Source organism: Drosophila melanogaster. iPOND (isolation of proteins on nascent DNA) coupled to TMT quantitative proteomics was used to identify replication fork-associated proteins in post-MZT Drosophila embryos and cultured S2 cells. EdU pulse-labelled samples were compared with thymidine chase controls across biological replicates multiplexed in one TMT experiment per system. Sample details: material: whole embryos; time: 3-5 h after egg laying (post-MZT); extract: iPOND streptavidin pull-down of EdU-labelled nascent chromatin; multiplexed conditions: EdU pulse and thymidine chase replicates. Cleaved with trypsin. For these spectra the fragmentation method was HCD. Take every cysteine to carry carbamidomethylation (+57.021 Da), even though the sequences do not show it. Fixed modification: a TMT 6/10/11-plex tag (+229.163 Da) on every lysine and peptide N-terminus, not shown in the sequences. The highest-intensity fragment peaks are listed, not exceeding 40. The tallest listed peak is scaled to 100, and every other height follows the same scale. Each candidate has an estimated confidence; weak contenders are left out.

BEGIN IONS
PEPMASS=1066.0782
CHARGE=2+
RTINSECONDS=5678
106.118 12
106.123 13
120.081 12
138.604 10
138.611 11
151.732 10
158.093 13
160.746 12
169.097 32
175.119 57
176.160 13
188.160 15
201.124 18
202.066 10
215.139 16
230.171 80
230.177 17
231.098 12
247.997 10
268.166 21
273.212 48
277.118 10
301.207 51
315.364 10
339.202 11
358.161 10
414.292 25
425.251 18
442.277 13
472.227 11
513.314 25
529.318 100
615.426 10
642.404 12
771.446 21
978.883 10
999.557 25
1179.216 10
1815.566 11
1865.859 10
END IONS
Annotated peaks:
- 175.119: y1 +R
- 442.277: y4 +PAV
- 513.314: y5 +A
- 301.207: b1 +A
- 414.292: b2 +L
- 529.318: b3 +D
- 642.404: b4 +I
- 771.446: b5 +E
- 999.557: b7 +LD
- 158.093: y1-NH3
- 425.251: y4-NH3
- 273.212: a1
- 169.097: AP internal
- 215.139: IT internal
- 231.098: TE internal
- 268.166: PAV internal
- 277.118: EF internal
- 339.202: APAV internal
- 358.161: DIE internal
- 120.081: Imm-F
- 230.171: cleaved tag
ID: ALDIELDITEFEAPAVR
How sure: confident
PTMs: only the fixed ones | Chemical formula: C93[13C]4H156N21[15N]O31 | Cleavages seen: 9 of 16 | Measured neutral mass: 2130.142 Da